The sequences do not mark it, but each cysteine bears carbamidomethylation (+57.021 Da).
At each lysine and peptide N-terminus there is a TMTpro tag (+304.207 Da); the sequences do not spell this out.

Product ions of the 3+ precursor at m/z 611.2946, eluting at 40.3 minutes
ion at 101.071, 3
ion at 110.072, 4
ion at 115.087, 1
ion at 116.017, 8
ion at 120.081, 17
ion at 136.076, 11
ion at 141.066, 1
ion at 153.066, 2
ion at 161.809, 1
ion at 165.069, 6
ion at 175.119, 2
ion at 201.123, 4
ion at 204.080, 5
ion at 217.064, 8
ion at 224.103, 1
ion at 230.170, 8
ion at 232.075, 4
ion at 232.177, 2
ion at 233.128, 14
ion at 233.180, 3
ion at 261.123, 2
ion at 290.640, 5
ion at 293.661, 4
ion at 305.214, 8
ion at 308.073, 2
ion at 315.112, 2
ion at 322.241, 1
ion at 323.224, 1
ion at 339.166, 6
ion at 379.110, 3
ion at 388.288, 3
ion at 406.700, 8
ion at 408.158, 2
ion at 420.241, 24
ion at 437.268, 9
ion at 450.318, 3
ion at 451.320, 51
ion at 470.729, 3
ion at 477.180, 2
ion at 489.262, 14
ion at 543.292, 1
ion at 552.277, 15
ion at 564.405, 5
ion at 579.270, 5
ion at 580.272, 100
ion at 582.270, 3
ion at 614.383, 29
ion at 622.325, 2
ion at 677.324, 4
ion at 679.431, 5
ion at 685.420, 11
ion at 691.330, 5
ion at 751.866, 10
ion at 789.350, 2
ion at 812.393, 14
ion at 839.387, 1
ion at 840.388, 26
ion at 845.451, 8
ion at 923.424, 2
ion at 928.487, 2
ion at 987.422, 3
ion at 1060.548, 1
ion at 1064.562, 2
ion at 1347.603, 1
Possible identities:
1. DCPYM[+15.9949]CAYK (0.99)
Theoretical neutral mass: 1830.8600 Da; Mass error: +1.1 ppm; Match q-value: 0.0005; Protein: Phosphatidylinositol transfer protein alpha isoform (PITPNA, Q00169); Position in protein: 186-194; Neutral mass: 1830.862 Da
Explained peaks: 451.320 is y1; 614.383 is y2; 685.420 is y3; 845.451 is y4; 420.241 is b1; 580.272 is b2; 677.324 is b3; 840.388 is b4; 987.422 is b5; 928.487 is y5-64; 923.424 is b5-64; 552.277 is a2; 812.393 is a4; 204.080 is internal CA-28; 232.075 is internal CA; 233.128 is internal PY-28; 261.123 is internal PY; 308.073 is internal M[+15.9949]C; 379.110 is internal M[+15.9949]CA; 408.158 is internal PYM[+15.9949]; 136.076 is imm. Y; 305.214 is whole tag

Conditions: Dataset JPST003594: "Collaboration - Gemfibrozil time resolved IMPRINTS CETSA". Organism(s): Homo sapiens. Time-resolved IMPRINTS-CETSA (thermal shift proteomics) study of PC3 prostate cancer cells treated with 1 mM gemfibrozil, to find proteins whose thermal stability changes over time after treatment. DMSO control and four treatment times (30 min, 2 h, 6 h, 12 h) in three biological replicates were TMT16-multiplexed per heating temperature and fractionated before LC-MS. Sample conditions: strain: PC3; fraction: 8. Proteins were digested with trypsin. Fragmentation: HCD; instrument: Q Exactive.